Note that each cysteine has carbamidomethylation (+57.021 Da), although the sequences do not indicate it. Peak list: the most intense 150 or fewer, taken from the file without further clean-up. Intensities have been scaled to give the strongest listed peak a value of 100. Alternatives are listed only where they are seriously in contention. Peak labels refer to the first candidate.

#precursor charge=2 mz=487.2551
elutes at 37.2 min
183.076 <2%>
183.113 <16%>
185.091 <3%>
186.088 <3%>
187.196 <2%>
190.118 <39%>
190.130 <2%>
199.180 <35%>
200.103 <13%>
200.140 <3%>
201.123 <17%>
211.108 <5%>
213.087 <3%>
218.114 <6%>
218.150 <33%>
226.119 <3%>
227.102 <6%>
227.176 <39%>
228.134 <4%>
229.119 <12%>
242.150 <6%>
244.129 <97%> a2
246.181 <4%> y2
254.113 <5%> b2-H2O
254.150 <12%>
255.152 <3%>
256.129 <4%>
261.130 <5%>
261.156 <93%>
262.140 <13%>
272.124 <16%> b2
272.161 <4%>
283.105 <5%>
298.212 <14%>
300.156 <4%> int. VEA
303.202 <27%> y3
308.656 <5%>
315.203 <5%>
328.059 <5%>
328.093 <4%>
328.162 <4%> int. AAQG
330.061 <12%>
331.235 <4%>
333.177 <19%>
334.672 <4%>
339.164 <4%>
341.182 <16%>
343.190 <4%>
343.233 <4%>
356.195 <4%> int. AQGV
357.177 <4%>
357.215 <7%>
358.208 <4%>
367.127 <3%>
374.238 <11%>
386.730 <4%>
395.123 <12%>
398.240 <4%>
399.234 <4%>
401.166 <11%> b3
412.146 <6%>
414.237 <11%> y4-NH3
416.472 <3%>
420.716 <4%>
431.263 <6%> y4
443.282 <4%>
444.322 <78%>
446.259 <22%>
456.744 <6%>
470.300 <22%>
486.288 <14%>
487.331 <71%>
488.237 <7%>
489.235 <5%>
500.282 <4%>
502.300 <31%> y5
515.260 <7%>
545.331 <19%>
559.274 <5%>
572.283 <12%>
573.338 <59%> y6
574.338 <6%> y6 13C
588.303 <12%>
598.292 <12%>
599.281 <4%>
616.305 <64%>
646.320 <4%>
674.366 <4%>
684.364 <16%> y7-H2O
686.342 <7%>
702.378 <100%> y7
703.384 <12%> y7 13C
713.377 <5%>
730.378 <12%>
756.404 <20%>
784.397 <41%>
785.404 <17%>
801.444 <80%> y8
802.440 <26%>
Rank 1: (carb)-EVEAAQGVK
Reliability: 0.99
PTMs: carbamylation on the N-terminus; Molecular formula: C40H68N12O16; Calculated monoisotopic mass: 972.4876 Da; Error: +8.2 ppm; Explained intensity: 32%; Bonds covered: 7 of 8; Protein: Eukaryotic translation initiation factor 5B (EIF5B, O60841); Residues: 924-932; Precursor neutral mass: 972.496 Da; Order taken from the database: V8-K9

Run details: Species sampled: Homo sapiens. The protease here was trypsin. Precursor fragmentation: HCD.